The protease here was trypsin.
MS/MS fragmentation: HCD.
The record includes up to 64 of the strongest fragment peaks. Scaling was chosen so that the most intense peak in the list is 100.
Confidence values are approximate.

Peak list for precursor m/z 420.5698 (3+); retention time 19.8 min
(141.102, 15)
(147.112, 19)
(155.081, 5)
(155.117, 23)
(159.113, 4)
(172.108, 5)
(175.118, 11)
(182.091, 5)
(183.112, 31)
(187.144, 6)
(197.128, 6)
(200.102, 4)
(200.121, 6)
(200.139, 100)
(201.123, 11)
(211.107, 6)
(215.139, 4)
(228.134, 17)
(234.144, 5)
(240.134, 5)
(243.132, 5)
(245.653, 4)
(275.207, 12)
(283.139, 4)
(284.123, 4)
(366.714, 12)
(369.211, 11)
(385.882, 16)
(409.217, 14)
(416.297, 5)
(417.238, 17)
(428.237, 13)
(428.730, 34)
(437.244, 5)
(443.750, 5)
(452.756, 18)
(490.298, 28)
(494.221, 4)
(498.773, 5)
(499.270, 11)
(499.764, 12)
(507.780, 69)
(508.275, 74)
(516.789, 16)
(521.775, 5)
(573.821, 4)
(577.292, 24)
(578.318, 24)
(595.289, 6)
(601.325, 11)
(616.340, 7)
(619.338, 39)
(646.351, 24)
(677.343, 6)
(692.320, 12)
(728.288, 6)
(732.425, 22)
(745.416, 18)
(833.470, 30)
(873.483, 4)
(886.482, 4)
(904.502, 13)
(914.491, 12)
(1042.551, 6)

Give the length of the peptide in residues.
It has 11 residues.

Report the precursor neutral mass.
(m/z − 1.00728) × 3 = 1258.688 Da.

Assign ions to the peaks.
y1 +K = 147.11, y2 +K = 275.21, y4 +SQ = 490.30, y4^2+ = 245.65, y5 +E = 619.34, y6 +L = 732.43, y6^2+ = 366.71, y7 +T = 833.47, y7^2+ = 417.24, y8 +A = 904.50, y8^2+ = 452.76, y9^2+ +Q = 516.79, b2 +NI = 228.13, y5-H2O = 601.33, y8-H2O^2+ = 443.75, y9-H2O^2+ = 507.78, y9-NH3^2+ = 508.28, b2-NH3 = 211.11, b4-H2O = 409.22, a2 = 200.14, internal-QA-CO = 172.11, internal-TL-CO = 187.14, internal-TL-H2O = 197.13, internal-QA = 200.10, internal-TL = 215.14, internal-LE = 243.13

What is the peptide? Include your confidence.
NIQATLESQKK (99%)

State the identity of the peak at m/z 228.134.
The ion b2 accounts for m/z 228.134: the first 2 residues (NI), charge 1+.

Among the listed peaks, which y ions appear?
y1, y2, y4, y5, y6, y7, y8 and y9.